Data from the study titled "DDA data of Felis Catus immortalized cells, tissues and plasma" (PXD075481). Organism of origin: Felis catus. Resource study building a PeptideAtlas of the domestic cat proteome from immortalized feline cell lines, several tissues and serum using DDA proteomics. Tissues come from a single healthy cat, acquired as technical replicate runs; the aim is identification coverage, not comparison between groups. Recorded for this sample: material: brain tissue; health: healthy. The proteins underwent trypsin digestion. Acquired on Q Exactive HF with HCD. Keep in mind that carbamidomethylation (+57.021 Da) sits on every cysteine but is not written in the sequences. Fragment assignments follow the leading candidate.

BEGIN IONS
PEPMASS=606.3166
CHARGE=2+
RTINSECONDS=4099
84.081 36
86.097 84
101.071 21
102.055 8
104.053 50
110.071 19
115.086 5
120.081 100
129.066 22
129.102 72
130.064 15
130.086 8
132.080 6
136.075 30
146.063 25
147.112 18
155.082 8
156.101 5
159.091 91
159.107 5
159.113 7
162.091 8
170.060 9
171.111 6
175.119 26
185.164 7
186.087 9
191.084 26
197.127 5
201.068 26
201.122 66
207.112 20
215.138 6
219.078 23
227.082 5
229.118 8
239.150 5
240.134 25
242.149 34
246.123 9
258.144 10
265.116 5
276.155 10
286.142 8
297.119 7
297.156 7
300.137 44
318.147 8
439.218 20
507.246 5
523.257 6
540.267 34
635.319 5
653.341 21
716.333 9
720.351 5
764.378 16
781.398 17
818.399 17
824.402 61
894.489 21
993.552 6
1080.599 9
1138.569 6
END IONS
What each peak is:
- 84.081: K-NH3 immonium
- 86.097: L/I immonium
- 101.071: Q immonium
- 102.055: E immonium
- 104.053: M immonium
- 129.102: y1-H2O
- 130.086: y1-NH3
- 136.075: Y immonium
- 147.112: y1
- 191.084: a2
- 201.068: b2-H2O
- 219.078: b2
- 258.144: y2-H2O
- 276.155: y2
- 300.137: b3-H2O
- 318.147: b3
- 439.218: y3
- 507.246: int. ITYE
- 540.267: y4
- 653.341: y5
- 764.378: y6-NH3
- 781.398: y6
- 894.489: y7
- 993.552: y8
- 1080.599: y9
Shortlist: {"MSVLQITYEK": "99%"}
Elemental formula: C54H90N12O17S; Bond coverage: 9 of 9; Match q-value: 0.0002; Protein match: Early endosome antigen 1 (EEA1, A0ABI7XHW7); Residues: 1021-1030; Taxon: Felis catus; Neutral mass: 1210.619 Da